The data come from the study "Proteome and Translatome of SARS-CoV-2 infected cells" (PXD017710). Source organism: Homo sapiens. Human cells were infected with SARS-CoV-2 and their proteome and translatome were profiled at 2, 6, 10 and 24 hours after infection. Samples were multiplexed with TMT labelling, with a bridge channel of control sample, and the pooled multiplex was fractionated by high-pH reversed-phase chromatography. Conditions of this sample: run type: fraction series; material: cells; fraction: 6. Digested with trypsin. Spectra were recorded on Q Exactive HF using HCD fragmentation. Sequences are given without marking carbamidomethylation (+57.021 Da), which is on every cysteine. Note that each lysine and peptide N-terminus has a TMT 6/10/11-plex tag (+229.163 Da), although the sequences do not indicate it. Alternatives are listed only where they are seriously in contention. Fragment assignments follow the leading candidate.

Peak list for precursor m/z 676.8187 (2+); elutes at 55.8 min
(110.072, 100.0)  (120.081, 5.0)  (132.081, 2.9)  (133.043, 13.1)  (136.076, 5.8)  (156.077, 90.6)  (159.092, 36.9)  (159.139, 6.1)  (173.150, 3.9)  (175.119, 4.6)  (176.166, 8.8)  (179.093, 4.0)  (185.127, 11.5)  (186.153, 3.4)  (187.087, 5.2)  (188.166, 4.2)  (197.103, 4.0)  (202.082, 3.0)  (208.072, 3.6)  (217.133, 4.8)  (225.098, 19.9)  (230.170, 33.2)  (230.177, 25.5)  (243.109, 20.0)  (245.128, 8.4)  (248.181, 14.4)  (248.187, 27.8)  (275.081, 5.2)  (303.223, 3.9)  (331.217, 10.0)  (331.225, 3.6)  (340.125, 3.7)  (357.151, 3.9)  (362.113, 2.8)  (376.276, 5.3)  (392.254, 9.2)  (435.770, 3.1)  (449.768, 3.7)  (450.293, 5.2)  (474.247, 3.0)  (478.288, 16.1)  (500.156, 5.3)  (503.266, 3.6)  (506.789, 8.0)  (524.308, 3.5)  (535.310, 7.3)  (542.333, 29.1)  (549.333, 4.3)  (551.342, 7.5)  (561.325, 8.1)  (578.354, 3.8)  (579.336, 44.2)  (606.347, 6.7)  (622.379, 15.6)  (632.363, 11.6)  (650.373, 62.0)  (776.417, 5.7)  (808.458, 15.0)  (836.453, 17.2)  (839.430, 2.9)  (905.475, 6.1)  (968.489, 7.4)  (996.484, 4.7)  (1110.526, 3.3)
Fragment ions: 156.077 = y1 +H | 243.109 = y2 +S | 357.151 = y3 +N | 331.217 = b1 +T | 478.288 = b2 +F | 579.336 = b3 +T | 650.373 = b4 +A | 836.453 = b5 +W | 996.484 = b6 +C | 1110.526 = b7 +N | 225.098 = y2-H2O | 340.125 = y3-NH3 | 500.156 = y4-NH3 | 561.325 = b3-H2O | 632.363 = b4-H2O | 303.223 = a1 | 450.293 = a2 | 551.342 = a3 | 622.379 = a4 | 808.458 = a5 | 968.489 = a6 | 202.082 = internal-NS | 275.081 = internal-CN | 362.113 = internal-CNS | 110.072 = immonium H | 120.081 = immonium F | 133.043 = immonium C(cam) | 159.092 = immonium W | 230.170 = tag ion
Candidates: {"TFTAWCNSH": 0.99}
Mods: only the fixed ones; Calculated monoisotopic mass: 1351.6182 Da; Share of listed intensity explained: 69%; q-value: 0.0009; Termini: one end was not made by the enzyme